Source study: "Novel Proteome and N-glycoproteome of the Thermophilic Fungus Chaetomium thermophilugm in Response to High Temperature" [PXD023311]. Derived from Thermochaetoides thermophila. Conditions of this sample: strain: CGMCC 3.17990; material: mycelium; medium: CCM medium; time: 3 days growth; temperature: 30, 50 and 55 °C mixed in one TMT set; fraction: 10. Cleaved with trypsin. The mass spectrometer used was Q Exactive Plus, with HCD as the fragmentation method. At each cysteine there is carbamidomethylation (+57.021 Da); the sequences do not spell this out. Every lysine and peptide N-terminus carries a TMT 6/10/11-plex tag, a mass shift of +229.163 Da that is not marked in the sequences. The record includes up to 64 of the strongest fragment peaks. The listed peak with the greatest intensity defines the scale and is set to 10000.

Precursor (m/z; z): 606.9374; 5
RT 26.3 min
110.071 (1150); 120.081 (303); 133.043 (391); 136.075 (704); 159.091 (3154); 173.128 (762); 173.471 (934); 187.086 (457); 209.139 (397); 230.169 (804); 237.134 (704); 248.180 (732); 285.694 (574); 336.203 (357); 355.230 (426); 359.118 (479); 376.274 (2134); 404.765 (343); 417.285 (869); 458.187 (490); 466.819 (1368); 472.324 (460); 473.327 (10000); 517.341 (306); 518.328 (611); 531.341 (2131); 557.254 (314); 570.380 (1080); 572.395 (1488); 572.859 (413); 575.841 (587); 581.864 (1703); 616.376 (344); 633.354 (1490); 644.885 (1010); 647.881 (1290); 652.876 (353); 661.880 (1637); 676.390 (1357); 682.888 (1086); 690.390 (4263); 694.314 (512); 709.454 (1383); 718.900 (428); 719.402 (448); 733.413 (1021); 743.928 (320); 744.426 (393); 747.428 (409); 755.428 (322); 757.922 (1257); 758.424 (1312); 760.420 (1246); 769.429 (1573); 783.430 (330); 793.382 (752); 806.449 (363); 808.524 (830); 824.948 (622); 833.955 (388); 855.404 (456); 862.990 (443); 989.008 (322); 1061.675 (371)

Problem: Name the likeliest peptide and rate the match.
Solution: KFVVETCGWTVDDAGVVHVPK
ID confidence: almost certain, 99%
Other candidates: -

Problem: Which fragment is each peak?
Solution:
ion	m/z
y1	376.27
y2	473.33
y3	572.40
y4	709.45
y4^2+	355.23
y5	808.52
y5^2+	404.77
y8^2+	518.33
y9^2+	575.84
y10^2+	633.35
y11^2+	682.89
y12^2+	733.41
b3^2+	417.29
b4^2+	466.82
b5	1061.68
b5^2+	531.34
b6^2+	581.86
b7^2+	661.88
b8^2+	690.39
b9^2+	783.43
b10^2+	833.96
b6-H2O^2+	572.86
b7-H2O^2+	652.88
b10-H2O^2+	824.95
precursor^4+	758.42
int(VH-CO)	209.14
int(VH)	237.13
int(VVH)	336.20
int(DDAG)	359.12
Imm-H	110.07
Imm-F	120.08
Imm-C(cam)	133.04
Imm-W	159.09
tag ion	230.17